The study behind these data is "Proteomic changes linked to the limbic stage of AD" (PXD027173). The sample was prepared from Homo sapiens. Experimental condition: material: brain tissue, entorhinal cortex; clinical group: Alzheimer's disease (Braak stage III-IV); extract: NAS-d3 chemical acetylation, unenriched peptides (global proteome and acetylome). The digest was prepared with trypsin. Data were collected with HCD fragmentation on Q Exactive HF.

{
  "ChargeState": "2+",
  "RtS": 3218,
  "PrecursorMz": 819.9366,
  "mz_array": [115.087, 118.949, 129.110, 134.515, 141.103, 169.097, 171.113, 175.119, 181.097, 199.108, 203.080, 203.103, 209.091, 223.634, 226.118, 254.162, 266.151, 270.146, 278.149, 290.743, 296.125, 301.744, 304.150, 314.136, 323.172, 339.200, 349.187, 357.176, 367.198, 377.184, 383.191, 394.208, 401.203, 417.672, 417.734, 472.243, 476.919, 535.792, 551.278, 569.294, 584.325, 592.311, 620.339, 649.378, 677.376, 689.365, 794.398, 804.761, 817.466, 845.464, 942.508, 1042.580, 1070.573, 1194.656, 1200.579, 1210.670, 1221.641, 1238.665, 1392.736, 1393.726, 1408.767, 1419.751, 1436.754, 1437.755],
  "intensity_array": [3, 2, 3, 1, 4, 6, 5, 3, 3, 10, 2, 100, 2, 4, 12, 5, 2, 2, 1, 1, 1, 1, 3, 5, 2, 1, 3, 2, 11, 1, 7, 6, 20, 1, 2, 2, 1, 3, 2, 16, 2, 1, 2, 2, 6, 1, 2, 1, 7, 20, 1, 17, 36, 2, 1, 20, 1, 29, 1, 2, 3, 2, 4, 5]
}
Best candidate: RPPPASAPAPQPAPTPS (confident, 99%)
PTMs: none
Precursor mass error: +3.7 ppm
Bond coverage: 9 of 16
Protein match: Synapsin-2 (SYN2, Q92777)
Residues: 61-77
Measured neutral mass: 1637.859 Da
Specificity: one end was not made by the enzyme
Ion assignments: 141.103 int PA-CO, 169.097 int PA, 171.113 int PT-CO, 181.097 int PT-H2O, 199.108 int PT, 203.103 y2, 226.118 int PQ, 254.162 b2, 266.151 int PPA, 270.146 int APT, 304.150 y3, 323.172 int PQP, 367.198 int PAPT, 383.191 y4-H2O, 394.208 int PAPQ, 401.203 y4, 472.243 y5, 535.792 b11^2, 551.278 y6-H2O, 569.294 y6, 592.311 int PQPAPT, 649.378 a7, 677.376 b7, 794.398 y8, 817.466 a9, 845.464 b9, 942.508 b10, 1042.580 a11, 1070.573 b11, 1210.670 a13, 1221.641 b13-NH3, 1238.665 b13, 1408.767 a15, 1419.751 b15-NH3, 1436.754 b15, 1437.755 b15+i